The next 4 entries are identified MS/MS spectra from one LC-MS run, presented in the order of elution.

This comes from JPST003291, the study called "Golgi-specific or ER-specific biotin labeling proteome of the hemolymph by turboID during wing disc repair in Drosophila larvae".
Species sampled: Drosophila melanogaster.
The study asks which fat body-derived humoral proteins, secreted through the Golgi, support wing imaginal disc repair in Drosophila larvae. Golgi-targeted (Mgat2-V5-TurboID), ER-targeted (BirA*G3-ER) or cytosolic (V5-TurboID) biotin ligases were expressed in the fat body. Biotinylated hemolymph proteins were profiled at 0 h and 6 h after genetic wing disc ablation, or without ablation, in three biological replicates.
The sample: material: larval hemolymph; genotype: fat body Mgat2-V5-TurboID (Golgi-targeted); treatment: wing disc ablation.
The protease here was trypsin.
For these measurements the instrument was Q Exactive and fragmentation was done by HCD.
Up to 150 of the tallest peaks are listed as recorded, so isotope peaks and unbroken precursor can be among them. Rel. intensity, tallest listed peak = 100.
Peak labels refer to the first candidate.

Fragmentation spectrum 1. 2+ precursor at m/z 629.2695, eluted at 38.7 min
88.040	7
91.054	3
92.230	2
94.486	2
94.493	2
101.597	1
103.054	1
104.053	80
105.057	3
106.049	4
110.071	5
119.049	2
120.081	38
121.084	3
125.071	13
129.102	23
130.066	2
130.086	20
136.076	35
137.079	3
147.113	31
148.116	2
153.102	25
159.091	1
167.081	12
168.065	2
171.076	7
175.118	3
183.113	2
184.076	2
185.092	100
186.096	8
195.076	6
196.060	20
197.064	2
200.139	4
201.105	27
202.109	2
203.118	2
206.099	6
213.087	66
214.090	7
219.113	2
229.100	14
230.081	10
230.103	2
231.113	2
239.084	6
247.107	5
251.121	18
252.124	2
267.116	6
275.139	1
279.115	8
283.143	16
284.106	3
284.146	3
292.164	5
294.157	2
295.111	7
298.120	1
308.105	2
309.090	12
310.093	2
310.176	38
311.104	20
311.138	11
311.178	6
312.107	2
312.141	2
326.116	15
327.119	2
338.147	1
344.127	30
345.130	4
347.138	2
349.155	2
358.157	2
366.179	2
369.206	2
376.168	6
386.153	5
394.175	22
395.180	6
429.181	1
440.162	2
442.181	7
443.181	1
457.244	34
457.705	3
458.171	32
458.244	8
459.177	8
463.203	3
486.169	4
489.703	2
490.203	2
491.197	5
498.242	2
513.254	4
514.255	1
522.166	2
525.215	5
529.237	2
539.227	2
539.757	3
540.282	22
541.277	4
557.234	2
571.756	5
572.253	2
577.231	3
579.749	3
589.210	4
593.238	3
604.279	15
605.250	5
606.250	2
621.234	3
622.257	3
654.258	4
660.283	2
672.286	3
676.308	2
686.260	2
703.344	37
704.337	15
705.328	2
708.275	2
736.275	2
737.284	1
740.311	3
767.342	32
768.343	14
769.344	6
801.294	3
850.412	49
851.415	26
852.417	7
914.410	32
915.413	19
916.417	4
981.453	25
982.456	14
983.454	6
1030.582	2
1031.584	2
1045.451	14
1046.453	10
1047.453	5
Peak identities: 185.092 [a2+] | 104.053 [imm(M)] | 213.087 [b2+] | 850.412 [y6-CH4SO+] | 120.081 [imm(F)] | 310.176 [y2+] | 703.344 [y5-CH4SO+] | 136.076 [imm(Y)] | 457.244 [y3+] | 914.410 [y6+] | 767.342 [y5+] | 458.171 [internal-FYM(ox)] | 147.113 [y1+] | 344.127 [b3+] | 201.105 [internal-PM-CO] | 851.415 [y6-CH4SO+ isotope] | 981.453 [y7-CH4SO+] | 129.102 [y1-H2O+] | 540.282 [y4-CH4SO+] | 130.086 [y1-NH3+] | 311.104 [internal-YM(ox)] | 915.413 [y6+ isotope] | 251.121 [internal-MF-CO] | 283.143 [internal-FY-CO] | 604.279 [y4+] | 326.116 [b3-H2O+] | 229.100 [internal-PM] | 768.343 [y5+ isotope] | 1045.451 [y7+] | 982.456 [y7-CH4SO+ isotope] | 311.138 [internal-FY] | 1046.453 [y7+ isotope] | 186.096 [a2+ isotope] | 279.115 [internal-MF] | 459.177 [internal-FYM(ox) isotope] | 458.244 [y3+ isotope] | 442.181 [internal-MFY] | 88.040 [a1+] | 214.090 [b2+ isotope] | 295.111 [internal-M(ox)F] | 852.417 [y6-CH4SO+ 2nd isotope] | 267.116 [internal-M(ox)F-CO] | 311.178 [y2+ isotope] | 769.344 [y5+ 2nd isotope] | 195.076 [b2-H2O+] | 376.168 [internal-PMF] | 983.454 [y7-CH4SO+ 2nd isotope] | 292.164 [y2-H2O+] | 491.197 [b4+] | 1047.453 [y7+ 2nd isotope] | 571.756 [y8++] | 654.258 [b5+] | 916.417 [y6+ 2nd isotope] | 345.130 [b3+ isotope] | 589.210 [internal-MFYM(ox)] | 137.079 [imm(Y) isotope] | 457.705 [y6++] | 463.203 [a4+] | 539.757 [y8-CH4SO++] | 105.057 [imm(M) isotope] | 284.146 [internal-FY-CO isotope] | 121.084 [imm(F) isotope] | 801.294 [b6+] | 621.234 [internal-YM(ox)FY] | 202.109 [internal-PM-CO isotope] | 312.107 [internal-YM(ox) isotope] | 230.103 [internal-PM isotope] | 327.119 [b3-H2O+ isotope] | 312.141 [internal-FY isotope] | 252.124 [internal-MF-CO isotope] | 572.253 [y8++ isotope] | 148.116 [y1+ isotope] | 443.181 [internal-MFY isotope]
Top hit: DPMFYM(ox)FYK
Probability correct: 99%
Not ruled out: n/a

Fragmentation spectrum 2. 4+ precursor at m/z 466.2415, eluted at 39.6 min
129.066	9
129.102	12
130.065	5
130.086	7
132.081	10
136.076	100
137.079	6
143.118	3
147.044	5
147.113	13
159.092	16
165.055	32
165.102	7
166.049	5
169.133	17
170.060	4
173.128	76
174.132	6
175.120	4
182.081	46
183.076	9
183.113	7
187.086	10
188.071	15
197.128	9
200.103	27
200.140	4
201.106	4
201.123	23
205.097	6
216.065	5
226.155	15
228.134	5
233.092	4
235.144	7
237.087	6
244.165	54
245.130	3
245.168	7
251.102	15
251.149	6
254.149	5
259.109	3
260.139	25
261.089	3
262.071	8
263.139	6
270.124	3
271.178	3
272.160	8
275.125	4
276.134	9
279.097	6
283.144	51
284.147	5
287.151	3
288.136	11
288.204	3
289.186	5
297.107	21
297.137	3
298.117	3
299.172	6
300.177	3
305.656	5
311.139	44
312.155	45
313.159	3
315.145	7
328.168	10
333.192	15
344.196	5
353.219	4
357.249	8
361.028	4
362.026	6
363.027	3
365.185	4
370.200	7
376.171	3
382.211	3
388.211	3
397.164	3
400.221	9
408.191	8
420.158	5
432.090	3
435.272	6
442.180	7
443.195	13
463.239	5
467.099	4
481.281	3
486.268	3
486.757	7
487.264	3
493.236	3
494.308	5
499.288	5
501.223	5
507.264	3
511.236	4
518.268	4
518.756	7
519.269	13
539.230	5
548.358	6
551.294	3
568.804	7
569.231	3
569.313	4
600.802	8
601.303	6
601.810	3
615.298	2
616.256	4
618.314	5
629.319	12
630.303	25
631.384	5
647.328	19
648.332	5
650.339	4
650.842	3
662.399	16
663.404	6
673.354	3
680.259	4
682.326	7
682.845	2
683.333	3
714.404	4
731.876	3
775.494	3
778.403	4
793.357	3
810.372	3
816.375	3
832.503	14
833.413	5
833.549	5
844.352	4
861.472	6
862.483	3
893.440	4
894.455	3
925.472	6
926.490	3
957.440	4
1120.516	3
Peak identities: 136.076 [imm(Y)] | 173.128 [a2+] | 244.165 [y2+] | 260.139 [y6+++] | 201.123 [b2+] | 226.155 [y2-H2O+] | 147.113 [y1+] | 129.102 [y1-H2O+] | 400.221 [b4+] | 600.802 [y9++] | 272.160 [b3+] | 357.249 [y3+] | 183.113 [b2-H2O+] | 568.804 [y9-CH4SO++] | 518.756 [y8-NH3++] | 245.168 [y2+ isotope] | 130.086 [y1-NH3+] | 174.132 [a2+ isotope] | 137.079 [imm(Y) isotope] | 601.303 [y9++ isotope] | 925.472 [y7+] | 861.472 [y7-CH4SO+] | 299.172 [internal-AQV] | 494.308 [y4+] | 463.239 [y7++] | 499.288 [b5+] | 254.149 [b3-H2O+] | 714.404 [y6-CH4SO+] | 778.403 [y6+] | 388.211 [internal-HHL] | 481.281 [b5-H2O+] | 382.211 [b4-H2O+] | 601.810 [y9++ 2nd isotope] | 569.231 [internal-FM(ox)HH]
Top hit: SIAQVYFQFM(ox)HHLPK
Probability correct: 99%
Not ruled out: n/a

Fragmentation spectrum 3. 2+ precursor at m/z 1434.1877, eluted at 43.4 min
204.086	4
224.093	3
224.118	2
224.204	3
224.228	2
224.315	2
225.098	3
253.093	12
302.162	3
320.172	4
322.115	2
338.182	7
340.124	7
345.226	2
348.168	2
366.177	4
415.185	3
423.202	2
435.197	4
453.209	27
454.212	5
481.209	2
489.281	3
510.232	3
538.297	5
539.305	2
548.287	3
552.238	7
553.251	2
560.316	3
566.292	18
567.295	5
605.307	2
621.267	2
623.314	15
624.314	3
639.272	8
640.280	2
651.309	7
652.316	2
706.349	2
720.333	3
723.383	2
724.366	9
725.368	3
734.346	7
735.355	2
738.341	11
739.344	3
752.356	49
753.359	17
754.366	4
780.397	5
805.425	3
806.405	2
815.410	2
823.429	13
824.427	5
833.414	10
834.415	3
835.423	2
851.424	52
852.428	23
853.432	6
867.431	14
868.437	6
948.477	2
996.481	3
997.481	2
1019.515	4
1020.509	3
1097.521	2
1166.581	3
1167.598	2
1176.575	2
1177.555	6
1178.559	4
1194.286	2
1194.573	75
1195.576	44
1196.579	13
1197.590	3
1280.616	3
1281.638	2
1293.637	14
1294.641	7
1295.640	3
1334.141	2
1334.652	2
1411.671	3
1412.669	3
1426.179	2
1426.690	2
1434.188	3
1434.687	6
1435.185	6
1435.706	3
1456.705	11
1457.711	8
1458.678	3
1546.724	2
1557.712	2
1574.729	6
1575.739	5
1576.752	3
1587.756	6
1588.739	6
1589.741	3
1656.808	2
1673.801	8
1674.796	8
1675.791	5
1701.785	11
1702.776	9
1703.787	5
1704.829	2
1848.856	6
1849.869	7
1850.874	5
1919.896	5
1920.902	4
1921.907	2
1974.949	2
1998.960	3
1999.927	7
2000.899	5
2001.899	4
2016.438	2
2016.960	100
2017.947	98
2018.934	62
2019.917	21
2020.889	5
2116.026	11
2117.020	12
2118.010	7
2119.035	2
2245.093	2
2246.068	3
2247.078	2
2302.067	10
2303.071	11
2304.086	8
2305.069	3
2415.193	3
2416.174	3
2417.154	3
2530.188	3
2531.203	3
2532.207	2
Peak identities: 2016.960 [y18+] | 2017.947 [y18+ isotope] | 1194.573 [y11+] | 2018.934 [y18+ 2nd isotope] | 851.424 [b8+] | 752.356 [b7+] | 1195.576 [y11+ isotope] | 453.209 [b4+] | 852.428 [b8+ isotope] | 566.292 [b5+] | 753.359 [b7+ isotope] | 623.314 [b6+] | 867.431 [y8+] | 1293.637 [y12+] | 823.429 [a8+] | 1196.579 [y11+ 2nd isotope] | 253.093 [internal-HD] | 2117.020 [y19+ isotope] | 1456.705 [y13+] | 2303.071 [y21+ isotope] | 2116.026 [y19+] | 1701.785 [y15+] | 833.414 [b8-H2O+] | 2302.067 [y21+] | 1702.776 [y15+ isotope] | 724.366 [a7+] | 1674.796 [b15+ isotope] | 1673.801 [b15+] | 1457.711 [y13+ isotope] | 2304.086 [y21+ 2nd isotope] | 338.182 [b3+] | 734.346 [b7-H2O+] | 1999.927 [y18-NH3+] | 1294.641 [y12+ isotope] | 340.124 [internal-SHD] | 1849.869 [y16+ isotope] | 2118.010 [y19+ 2nd isotope] | 1434.687 [precursor++ isotope] | 1435.185 [precursor++ 2nd isotope] | 1848.856 [y16+] | 1177.555 [y11-NH3+] | 1574.729 [b14+] | 853.432 [b8+ 2nd isotope] | 1587.756 [y14+] | 868.437 [y8+ isotope] | 1575.739 [b14+ isotope] | 538.297 [a5+] | 454.212 [b4+ isotope] | 567.295 [b5+ isotope] | 1919.896 [y17+] | 1850.874 [y16+ 2nd isotope] | 1675.791 [b15+ 2nd isotope] | 824.427 [a8+ isotope] | 1703.787 [y15+ 2nd isotope] | 780.397 [y7+] | 320.172 [b3-H2O+] | 1019.515 [b10+] | 1178.559 [y11-NH3+ isotope] | 1920.902 [y17+ isotope] | 366.177 [internal-HDL] | 435.197 [b4-H2O+] | 754.366 [b7+ 2nd isotope] | 225.098 [internal-SH] | 725.368 [a7+ isotope] | 1434.188 [precursor++] | 1166.581 [b11+] | 624.314 [b6+ isotope] | 1411.671 [b13+] | 1280.616 [b12+] | 834.415 [b8-H2O+ isotope] | 1295.640 [y12+ 2nd isotope] | 560.316 [y5+] | 2415.193 [y22+] | 1412.669 [b13+ isotope] | 2531.203 [y23+ isotope] | 2530.188 [y23+] | 489.281 [y4+] | 1998.960 [y18-H2O+] | 720.333 [y13-NH3++] | 996.481 [y9+] | 1576.752 [b14+ 2nd isotope] | 415.185 [internal-DLGE] | 548.287 [b5-H2O+] | 1197.590 [y11+ 3rd isotope] | 605.307 [b6-H2O+] | 1097.521 [y10+] | 735.355 [b7-H2O+ isotope] | 1176.575 [y11-H2O+] | 1921.907 [y17+ 2nd isotope] | 423.202 [internal-HDLG] | 1334.652 [y24++ isotope] | 948.477 [b9+] | 1334.141 [y24++] | 2532.207 [y23+ 2nd isotope] | 997.481 [y9+ isotope] | 539.305 [a5+ isotope] | 723.383 [y6+] | 1557.712 [b14-NH3+] | 322.115 [internal-SHD-H2O] | 835.423 [b8-H2O+ 2nd isotope]
Top hit: LSHDLGEVPAFNMYVPTESGYASNLR
Probability correct: 99%
Not ruled out: n/a

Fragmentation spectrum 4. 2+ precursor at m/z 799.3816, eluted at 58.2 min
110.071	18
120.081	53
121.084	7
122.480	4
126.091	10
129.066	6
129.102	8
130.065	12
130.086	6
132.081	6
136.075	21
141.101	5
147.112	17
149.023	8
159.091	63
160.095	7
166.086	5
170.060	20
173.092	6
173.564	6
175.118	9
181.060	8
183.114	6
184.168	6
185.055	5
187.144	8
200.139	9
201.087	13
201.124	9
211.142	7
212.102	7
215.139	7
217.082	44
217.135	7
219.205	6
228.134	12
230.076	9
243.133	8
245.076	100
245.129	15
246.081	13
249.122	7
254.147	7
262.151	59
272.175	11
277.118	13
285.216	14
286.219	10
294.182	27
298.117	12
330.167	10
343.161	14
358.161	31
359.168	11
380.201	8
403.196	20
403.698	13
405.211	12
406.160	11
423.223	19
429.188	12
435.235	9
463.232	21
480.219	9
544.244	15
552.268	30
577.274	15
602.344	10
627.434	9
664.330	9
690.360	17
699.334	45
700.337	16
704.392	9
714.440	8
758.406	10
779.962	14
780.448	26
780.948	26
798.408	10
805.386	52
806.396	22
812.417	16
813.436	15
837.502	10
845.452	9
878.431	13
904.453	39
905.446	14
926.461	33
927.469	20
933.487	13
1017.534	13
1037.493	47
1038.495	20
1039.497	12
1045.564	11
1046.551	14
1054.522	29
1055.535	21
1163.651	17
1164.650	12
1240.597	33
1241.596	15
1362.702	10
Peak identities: 245.076 [b2+] | 159.091 [imm(W)] | 120.081 [imm(F)] | 1037.493 [y8-NH3+] | 699.334 [y5+] | 217.082 [a2+] | 926.461 [y7+] | 1240.597 [y9+] | 358.161 [b3+] | 552.268 [y4+] | 1054.522 [y8+] | 294.182 [y2+] | 1038.495 [y8-NH3+ isotope] | 927.469 [y7+ isotope] | 423.223 [y3+] | 147.112 [y1+] | 700.337 [y5+ isotope] | 812.417 [y6+] | 1241.596 [y9+ isotope] | 544.244 [b4+] | 277.118 [internal-FE] | 246.081 [b2+ isotope] | 228.134 [internal-NI] | 405.211 [y3-H2O+] | 1039.497 [y8-NH3+ 2nd isotope] | 429.188 [internal-WQN] | 359.168 [b3+ isotope] | 406.160 [internal-FEE] | 330.167 [a3+] | 200.139 [internal-NI-CO] | 129.102 [y1-H2O+] | 243.133 [internal-EL] | 121.084 [imm(F) isotope] | 249.122 [internal-FE-CO] | 160.095 [imm(W) isotope] | 215.139 [internal-EL-CO] | 130.086 [y1-NH3+]
Top hit: DELWQNIFEEFK
Probability correct: 99%
Not ruled out: n/a